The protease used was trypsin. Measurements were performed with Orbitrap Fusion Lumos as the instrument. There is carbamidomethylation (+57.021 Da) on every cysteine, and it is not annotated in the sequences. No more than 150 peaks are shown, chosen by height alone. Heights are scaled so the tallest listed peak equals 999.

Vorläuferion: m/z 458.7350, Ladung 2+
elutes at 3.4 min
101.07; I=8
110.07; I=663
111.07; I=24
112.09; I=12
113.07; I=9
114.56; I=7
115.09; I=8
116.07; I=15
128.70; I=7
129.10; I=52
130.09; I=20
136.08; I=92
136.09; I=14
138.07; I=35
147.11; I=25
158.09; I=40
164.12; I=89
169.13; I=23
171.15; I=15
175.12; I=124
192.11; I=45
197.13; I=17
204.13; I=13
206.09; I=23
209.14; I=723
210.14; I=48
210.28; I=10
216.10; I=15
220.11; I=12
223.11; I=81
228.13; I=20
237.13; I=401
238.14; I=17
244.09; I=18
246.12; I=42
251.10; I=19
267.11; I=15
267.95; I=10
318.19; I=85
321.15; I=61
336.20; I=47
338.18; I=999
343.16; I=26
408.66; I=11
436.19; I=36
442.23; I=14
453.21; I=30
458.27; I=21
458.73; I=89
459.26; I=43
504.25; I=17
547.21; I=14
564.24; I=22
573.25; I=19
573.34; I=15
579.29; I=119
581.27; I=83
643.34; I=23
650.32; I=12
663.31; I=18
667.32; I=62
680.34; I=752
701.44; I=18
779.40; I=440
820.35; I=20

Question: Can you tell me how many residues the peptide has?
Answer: Length: 7 residues.

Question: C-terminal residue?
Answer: The residue is arginine (R).

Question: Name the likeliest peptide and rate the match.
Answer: HVVQDYR
P(correct): 0.99

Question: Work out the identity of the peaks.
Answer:
m/z 101.07: imm(Q)
m/z 110.07: imm(H)
m/z 111.07: imm(H) iso1
m/z 112.09: imm(R-NH3)
m/z 136.08: imm(Y)
m/z 158.09: y1-NH3+
m/z 175.12: y1+
m/z 209.14: a2+
m/z 210.14: a2+ iso1
m/z 216.10: internal-QD-CO
m/z 228.13: internal-VQ
m/z 237.13: b2+
m/z 238.14: b2+ iso1
m/z 244.09: internal-QD
m/z 318.19: b3-H2O+
m/z 321.15: y2-NH3+
m/z 336.20: b3+
m/z 338.18: y2+
m/z 343.16: internal-VQD
m/z 436.19: y3-NH3+
m/z 442.23: internal-VVQD
m/z 453.21: y3+
m/z 458.73: precursor++
m/z 564.24: y4-NH3+
m/z 579.29: b5+
m/z 581.27: y4+
m/z 663.31: y5-NH3+
m/z 680.34: y5+
m/z 779.40: y6+

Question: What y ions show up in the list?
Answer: y1, y2, y3, y4, y5 and y6.

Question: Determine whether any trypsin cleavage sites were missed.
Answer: Zero missed sites.